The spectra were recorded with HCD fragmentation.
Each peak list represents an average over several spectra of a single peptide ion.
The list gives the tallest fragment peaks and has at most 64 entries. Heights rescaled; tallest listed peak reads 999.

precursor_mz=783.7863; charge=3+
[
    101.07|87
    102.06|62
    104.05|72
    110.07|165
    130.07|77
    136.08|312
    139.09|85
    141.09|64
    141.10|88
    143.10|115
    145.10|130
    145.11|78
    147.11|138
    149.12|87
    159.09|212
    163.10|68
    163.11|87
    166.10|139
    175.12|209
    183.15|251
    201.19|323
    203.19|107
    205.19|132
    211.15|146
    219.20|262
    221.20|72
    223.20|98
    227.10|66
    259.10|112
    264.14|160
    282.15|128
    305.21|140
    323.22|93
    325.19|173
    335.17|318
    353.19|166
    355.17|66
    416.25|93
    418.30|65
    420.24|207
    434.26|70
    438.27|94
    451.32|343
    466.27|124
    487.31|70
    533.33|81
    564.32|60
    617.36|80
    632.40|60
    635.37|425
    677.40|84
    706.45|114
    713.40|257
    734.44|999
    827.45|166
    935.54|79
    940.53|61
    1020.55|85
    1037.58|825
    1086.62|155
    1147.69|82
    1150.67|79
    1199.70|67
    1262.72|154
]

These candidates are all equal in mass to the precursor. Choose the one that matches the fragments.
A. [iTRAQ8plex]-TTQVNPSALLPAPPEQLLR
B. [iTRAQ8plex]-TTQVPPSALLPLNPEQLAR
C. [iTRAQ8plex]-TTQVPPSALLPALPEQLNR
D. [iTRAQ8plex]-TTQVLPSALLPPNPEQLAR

B fits best. Matching b and y ions: 4 for A, 11 for B, 8 for C and 6 for D.

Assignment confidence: secure
Fragment annotation:
- y1 +R, 175.12
- y4 +QLA, 487.31
- y6 +PE, 713.40
- y7 +N, 827.45
- y8 +L, 940.53
- y9 +P, 1037.58
- y10 +L, 1150.67
- b3 +[iTRAQ8plex]-TTQ, 635.37
- b4 +V, 734.44
- b8, 1086.62
- b9 +L, 1199.70
- y9-NH3, 1020.55
- b3-H2O, 617.36
- a4, 706.45
- int PPS-H2O, 264.14
- int PPS, 282.15
- int QVP, 325.19
- int PPSA, 353.19
- int PEQ, 355.17
- int LPLN, 438.27
- int PPSAL, 466.27
- imm Q, 101.07
- imm E, 102.06
- whole tag, 305.21